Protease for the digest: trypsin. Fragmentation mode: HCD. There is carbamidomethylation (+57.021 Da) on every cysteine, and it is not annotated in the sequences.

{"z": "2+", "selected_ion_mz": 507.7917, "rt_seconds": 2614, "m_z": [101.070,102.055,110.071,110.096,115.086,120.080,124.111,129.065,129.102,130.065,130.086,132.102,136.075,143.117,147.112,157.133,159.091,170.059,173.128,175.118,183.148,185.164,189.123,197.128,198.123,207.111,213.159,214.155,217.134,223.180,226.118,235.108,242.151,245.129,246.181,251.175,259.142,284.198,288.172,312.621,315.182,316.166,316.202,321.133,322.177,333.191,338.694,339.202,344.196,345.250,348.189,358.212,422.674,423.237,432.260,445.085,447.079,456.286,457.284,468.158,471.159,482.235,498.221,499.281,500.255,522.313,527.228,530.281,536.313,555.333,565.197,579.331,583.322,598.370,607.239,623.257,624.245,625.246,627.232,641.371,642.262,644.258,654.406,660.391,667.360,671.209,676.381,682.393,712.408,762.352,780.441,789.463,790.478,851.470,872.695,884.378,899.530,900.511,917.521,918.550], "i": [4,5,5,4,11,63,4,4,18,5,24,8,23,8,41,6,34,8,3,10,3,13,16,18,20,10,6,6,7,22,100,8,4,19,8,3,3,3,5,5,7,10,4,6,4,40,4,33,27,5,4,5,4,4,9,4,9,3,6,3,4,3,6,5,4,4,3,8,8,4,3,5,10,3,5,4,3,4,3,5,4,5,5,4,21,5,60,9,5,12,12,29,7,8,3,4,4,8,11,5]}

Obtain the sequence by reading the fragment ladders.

The precursor, m/z 507.7917 with charge state 2+, has neutral mass 1013.569 Da.

Reading from the C-terminal end, the y series starts at water plus a proton (19.018):
y1 147.112: +128.094 = K
y2 333.191: +186.079 = W
y3 432.260: +99.069 = V
y4 579.331: +147.071 = F
y5 676.381: +97.050 = P
y6 789.463: +113.082 = L/I
y7 917.521: +128.058 = Q
Whole peptide (MH+) minus the last y ion: 97.06 = P

b fragments, read from the N-terminus, starting with one proton (1.007):
b2 226.118: +225.111 = perhaps P + Q (order unknown)
b3 339.202: +113.084 = L/I
b5 583.322: +244.120 = perhaps F + P, or L/I + M (order unknown)
b6 682.393: +99.071 = V
(MH+ - H2O) less the final b ion: 314.17 = perhaps K + W (order unknown)

The spectrum matches PQIPFVWK, whose calculated mass is 1013.570 Da. Caveat: nothing in these steps tells L from I.

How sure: 0.99
Marked peaks: y1+ (147.112); y2+ (333.191); y3+ (432.260); y4+ (579.331); y5+ (676.381); y5++ (338.694); y6+ (789.463); y7+ (917.521); b2+ (226.118); b3+ (339.202); b5+ (583.322); b6+ (682.393); y1-H2O+ (129.102); y1-NH3+ (130.086); y2-H2O+ (315.182); y2-NH3+ (316.166); b3-NH3+ (322.177); a2+ (198.123); precursor-NH3++ (499.281); int QI-CO (214.155); int PF-CO (217.134); int QI (242.151); int PF (245.129); int PFV (344.196); int IPF (358.212); immonium Q (101.070); immonium F (120.080); immonium W (159.091)